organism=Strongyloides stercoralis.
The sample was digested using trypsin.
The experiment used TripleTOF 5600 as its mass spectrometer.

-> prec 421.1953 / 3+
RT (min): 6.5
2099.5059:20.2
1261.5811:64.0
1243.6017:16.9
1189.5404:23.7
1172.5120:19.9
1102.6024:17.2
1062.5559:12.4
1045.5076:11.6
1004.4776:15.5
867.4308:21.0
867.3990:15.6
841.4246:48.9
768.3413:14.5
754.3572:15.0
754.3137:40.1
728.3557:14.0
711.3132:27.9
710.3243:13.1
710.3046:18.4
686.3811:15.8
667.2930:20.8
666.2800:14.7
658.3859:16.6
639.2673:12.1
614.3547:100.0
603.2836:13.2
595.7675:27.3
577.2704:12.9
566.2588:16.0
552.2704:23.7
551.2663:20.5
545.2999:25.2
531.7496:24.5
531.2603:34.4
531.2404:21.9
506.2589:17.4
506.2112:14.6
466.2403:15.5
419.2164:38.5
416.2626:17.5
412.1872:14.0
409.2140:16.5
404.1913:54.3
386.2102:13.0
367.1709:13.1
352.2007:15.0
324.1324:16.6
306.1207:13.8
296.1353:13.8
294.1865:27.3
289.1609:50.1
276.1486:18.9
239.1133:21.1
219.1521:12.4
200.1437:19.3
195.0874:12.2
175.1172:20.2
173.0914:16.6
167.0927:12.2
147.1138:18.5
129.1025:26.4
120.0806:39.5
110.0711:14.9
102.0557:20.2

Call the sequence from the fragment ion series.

The 3+ precursor at m/z 421.1953 corresponds to a neutral mass of 1260.564 Da.

y ions, from the C-terminus, starting at water plus a proton (19.018):
y1 147.1138: +128.0960 = K
y2 294.1865: +147.0727 = F
y4 552.2704: +258.0839 = tentatively E + E
y5 667.2930: +115.0226 = D
y6 754.3137: +87.0207 = S
y7 867.3990: +113.0853 = L/I
y8 1004.4776: +137.0786 = H
Final y -> MH+: 257.09 = possibly C(+57.02) + P, or E + Q

That gives (257.09 Da)HLSD(258.0839 Da)FK; these steps do not settle the rest. L is written for L/I.

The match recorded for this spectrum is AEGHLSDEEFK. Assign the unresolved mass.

257.09 Da is AEG, whose residues add up to 257.101.
258.0839 Da is EE, whose residues add up to 258.085.
Calculated mass 1260.562 Da; observed 1260.564 Da.

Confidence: 0.99
Peak identities:
y(1) 147.1138
y(2) 294.1865
y(4) 552.2704
y(5) 667.2930
y(6) 754.3137
y(7) 867.3990
y(8) 1004.4776
y(9)^2+ 531.2404
y(10)^2+ 595.7675
b(7) 710.3046
y(1)-H2O 129.1025
y(10)-H2O 1172.5120
b(6)-H2O 577.2704
a(2) 173.0914
internal EGH-H2O 306.1207
internal EGH 324.1324
E immonium 102.0557
H immonium 110.0711
F immonium 120.0806